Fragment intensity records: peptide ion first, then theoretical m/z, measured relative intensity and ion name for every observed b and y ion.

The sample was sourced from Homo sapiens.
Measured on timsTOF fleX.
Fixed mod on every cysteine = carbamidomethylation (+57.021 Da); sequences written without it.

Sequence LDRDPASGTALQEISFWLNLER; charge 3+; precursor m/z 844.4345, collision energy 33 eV
944.465	74	b17(2+)
977.520	98	y7
984.474	49	b10
1001.007	100	b18(2+)
1058.029	60	b19(2+)
1064.552	77	y8
1097.559	23	b11
1177.636	23	y9

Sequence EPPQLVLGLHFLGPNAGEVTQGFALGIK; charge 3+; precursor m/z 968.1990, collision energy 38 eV
751.404	11	y15(2+)
779.915	8	y16(2+)
833.488	15	y8
834.472	48	b8
870.975	20	b17(2+)
909.991	33	y18(2+)
934.536	100	y9
935.497	11	b18(2+)
947.556	20	b9
978.521	38	y19(2+)
985.031	16	b19(2+)
1033.604	37	y10
1035.062	16	y20(2+)
1035.555	47	b20(2+)
1063.573	30	y21(2+)
1084.615	30	b10
1099.584	41	b21(2+)
1120.115	49	y22(2+)
1219.668	17	y12
1226.192	58	y24(2+)

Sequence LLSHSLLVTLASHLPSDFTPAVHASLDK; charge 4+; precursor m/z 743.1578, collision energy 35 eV
742.873	95	y14(2+)
835.485	45	b16(2+)
937.510	36	y9
966.533	100	b18(2+)
1003.521	27	y19(2+)
1017.057	56	b19(2+)
1038.558	46	y10
1185.626	9	y11
1372.795	11	b13

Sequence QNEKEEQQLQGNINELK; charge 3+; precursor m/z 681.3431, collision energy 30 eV
770.374	62	b13(2+)
835.939	75	y14(2+)
886.390	60	b7
891.916	80	b15(2+)
900.460	45	y15(2+)
915.489	87	y8
957.482	63	y16(2+)
1014.449	62	b8
1028.573	100	y9

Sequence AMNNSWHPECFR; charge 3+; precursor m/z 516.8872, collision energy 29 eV
534.222	56	b9(2+)
708.313	28	y5
841.341	15	b7
845.372	18	y6
1031.452	27	y7
1118.484	100	y8

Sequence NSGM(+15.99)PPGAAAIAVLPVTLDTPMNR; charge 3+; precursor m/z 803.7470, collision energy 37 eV
799.340	57	b9
805.950	91	y15(2+)
846.414	30	y7
870.377	67	b10
947.461	14	y8
983.461	58	b11
1002.551	100	y20(2+)
1046.530	14	y9
1054.499	74	b12
1143.583	68	y10

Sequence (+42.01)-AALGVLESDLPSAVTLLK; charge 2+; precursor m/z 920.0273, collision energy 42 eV
783.425	9	b8
898.452	57	b9
941.603	53	y9
1011.536	59	b10
1056.630	45	y10
1143.662	100	y11

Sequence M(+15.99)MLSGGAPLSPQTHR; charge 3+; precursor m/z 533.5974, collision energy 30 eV
638.337	35	y5
838.453	49	y7
874.416	36	b9
935.506	100	y8
961.448	12	b10
1006.543	39	y9
1120.586	12	y11

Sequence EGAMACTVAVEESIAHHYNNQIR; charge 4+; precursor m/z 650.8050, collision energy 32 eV
890.940	100	y15(2+)
940.474	57	y16(2+)
944.470	74	y7
990.998	53	y17(2+)
1152.566	56	y9

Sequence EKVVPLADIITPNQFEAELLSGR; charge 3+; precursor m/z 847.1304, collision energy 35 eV
852.483	48	b8
874.463	52	y8
965.567	100	b9
1021.531	16	y9
1042.555	37	y19(2+)
1078.651	53	b10
1111.109	14	b20(2+)

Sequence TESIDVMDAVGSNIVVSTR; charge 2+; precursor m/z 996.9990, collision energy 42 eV
776.349	96	b7
875.495	90	y8
932.516	21	y9
962.414	69	b9
1031.584	21	y10
1061.482	100	b10
1102.621	83	y11
1118.503	62	b11

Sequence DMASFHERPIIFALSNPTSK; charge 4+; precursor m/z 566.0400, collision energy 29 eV
536.237	100	b9(2+)
649.322	38	b11(2+)
746.404	75	y7
818.314	15	b7
858.432	88	b15(2+)
915.454	82	b16(2+)
964.510	54	y9
974.415	15	b8

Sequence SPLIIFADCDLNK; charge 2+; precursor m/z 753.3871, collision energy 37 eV
411.260	1	b4
764.324	1	y6
835.361	1	y7
857.477	1	b8
982.430	100	y8
1017.507	1	b9
1095.514	2	y9
1132.534	1	b10
1208.598	3	y10
1245.618	1	b11
1321.682	2	y11